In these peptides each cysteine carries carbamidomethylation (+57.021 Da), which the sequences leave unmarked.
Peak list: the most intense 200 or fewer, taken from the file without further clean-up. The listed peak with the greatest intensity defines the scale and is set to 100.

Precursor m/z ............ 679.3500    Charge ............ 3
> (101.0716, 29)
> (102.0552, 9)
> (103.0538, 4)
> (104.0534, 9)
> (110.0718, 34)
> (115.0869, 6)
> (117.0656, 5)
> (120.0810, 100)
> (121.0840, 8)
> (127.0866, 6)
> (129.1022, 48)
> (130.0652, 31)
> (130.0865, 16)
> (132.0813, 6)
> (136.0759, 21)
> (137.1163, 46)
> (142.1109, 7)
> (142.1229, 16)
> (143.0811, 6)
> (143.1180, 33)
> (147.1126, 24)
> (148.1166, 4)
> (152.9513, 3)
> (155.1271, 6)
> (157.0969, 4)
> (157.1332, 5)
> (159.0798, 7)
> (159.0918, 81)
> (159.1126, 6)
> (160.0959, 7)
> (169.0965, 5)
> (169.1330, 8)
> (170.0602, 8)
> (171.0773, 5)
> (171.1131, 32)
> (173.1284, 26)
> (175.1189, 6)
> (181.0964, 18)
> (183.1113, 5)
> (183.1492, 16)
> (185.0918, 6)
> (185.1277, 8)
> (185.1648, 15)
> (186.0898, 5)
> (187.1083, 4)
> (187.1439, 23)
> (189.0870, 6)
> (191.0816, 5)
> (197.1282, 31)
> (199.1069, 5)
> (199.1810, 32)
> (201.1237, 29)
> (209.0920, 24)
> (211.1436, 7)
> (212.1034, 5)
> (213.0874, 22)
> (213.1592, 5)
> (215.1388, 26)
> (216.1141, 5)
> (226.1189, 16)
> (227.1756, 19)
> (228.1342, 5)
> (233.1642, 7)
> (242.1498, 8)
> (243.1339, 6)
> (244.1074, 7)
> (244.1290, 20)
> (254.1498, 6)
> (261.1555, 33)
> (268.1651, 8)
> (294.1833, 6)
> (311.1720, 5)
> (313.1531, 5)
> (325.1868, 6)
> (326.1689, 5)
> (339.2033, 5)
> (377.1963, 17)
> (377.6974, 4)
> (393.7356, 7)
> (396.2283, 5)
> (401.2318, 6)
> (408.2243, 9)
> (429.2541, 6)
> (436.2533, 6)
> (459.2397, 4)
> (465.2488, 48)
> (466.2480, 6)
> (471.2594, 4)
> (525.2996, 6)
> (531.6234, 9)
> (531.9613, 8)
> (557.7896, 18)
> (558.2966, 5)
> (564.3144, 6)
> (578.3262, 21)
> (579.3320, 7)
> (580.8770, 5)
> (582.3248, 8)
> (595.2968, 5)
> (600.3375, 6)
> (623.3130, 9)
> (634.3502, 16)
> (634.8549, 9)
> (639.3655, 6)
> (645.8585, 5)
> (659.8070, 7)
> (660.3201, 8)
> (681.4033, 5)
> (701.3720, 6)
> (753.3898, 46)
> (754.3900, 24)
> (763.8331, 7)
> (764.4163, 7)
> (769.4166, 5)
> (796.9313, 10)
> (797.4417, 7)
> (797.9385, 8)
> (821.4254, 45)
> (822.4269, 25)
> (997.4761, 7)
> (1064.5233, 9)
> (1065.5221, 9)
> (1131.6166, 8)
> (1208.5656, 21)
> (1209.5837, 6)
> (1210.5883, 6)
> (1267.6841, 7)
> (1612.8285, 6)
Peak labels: 147.11 y1, 261.16 y2, 408.22 y3, 465.25 y4, 578.33 y5, 764.42 y6, 821.43 y7, 1064.52 y9, 1208.57 y11, 215.14 b2, 600.34 b7, 129.10 y1-H2O, 130.09 y1-NH3, 244.13 y2-NH3, 659.81 y12-H2O 2+, 660.32 y12-NH3 2+, 197.13 b2-H2O, 268.17 b3-H2O, 339.20 b4-H2O, 525.30 b6-H2O, 582.32 b7-H2O, 681.40 b8-H2O, 187.14 a2, 101.07 imm Q, 120.08 imm F, 159.09 imm W, 121.08 imm F isotope, 148.12 y1 isotope, 160.10 imm W isotope, 466.25 y4 isotope, 579.33 y5 isotope, 822.43 y7 isotope, 1065.52 y9 isotope
Match: LTAASVGVQGSGWGWLGFNK picked at isotope +1
ID confidence: likely, 70%
Could also be: LTAASVGVQ[Deamidated]GSGWGWLGFNK - long shot, 20%
Either deamidation, or the instrument picked a heavier isotope.
From protein: Superoxide dismutase [Mn], mitochondrial (SOD2, P04179) | Location: 135-154 | Species: Homo sapiens | Precursor neutral mass: 2035.028 Da (M+1 peak)

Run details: The sample is from Homo sapiens. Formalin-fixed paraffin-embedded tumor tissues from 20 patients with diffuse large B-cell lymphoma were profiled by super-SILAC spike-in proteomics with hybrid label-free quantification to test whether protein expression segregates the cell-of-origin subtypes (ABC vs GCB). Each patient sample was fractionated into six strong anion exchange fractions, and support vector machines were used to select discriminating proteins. Experimental condition: material: formalin-fixed paraffin-embedded tumor tissue; clinical group: diffuse large B-cell lymphoma; mixed: patient tumor and super-SILAC cell line standard; extract: tryptic peptides, strong anion exchange fractionation. Protein cleavage by trypsin. The method of fragmentation was HCD.